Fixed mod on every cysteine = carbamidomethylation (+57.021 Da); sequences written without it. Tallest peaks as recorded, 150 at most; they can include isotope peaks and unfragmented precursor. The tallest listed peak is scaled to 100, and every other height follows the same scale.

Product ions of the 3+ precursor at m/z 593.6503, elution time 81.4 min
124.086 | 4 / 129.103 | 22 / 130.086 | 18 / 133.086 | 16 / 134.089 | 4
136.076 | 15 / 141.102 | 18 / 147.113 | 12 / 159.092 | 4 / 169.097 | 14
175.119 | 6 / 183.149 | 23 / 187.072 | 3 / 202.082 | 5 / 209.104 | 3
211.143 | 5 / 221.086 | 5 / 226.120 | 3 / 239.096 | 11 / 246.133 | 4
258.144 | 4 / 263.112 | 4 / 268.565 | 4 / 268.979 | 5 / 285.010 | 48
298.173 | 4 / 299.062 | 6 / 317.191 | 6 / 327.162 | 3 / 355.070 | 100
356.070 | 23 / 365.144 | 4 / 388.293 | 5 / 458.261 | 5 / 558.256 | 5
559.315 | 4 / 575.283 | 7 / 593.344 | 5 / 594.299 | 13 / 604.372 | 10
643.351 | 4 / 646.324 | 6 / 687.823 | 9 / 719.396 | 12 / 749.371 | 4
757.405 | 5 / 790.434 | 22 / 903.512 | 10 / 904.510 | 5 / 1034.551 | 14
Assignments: 129.103 (y1-H2O), 130.086 (y1-NH3), 136.076 (immonium Y), 141.102 (a2), 147.113 (y1), 169.097 (b2), 365.144 (internal-SNY), 388.293 (y3), 458.261 (internal-TDKI), 575.283 (internal-PISNY), 604.372 (y5), 646.324 (b6), 719.396 (y6), 749.371 (y13^2), 790.434 (y7), 903.512 (y8), 904.510 (y8 13C), 1034.551 (y9)
First choice: APISNYVMLADTDKIK (high, 99%)
Chemical formula: C79H131N19O25S; Theoretical neutral mass: 1777.9284 Da; Explained intensity: 37%; Bond coverage: 10 of 15; Organism: Rattus norvegicus; Observed mass: 1777.929 Da

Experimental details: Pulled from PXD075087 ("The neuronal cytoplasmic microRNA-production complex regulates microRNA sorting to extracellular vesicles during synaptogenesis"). Sample origin: Rattus norvegicus. Recorded for this sample: material: primary embryonic neurons; time: 7 days in vitro; treatment: TRBP antibody immunoprecipitation. Enzyme: trypsin. Spectra were acquired on Q Exactive Plus.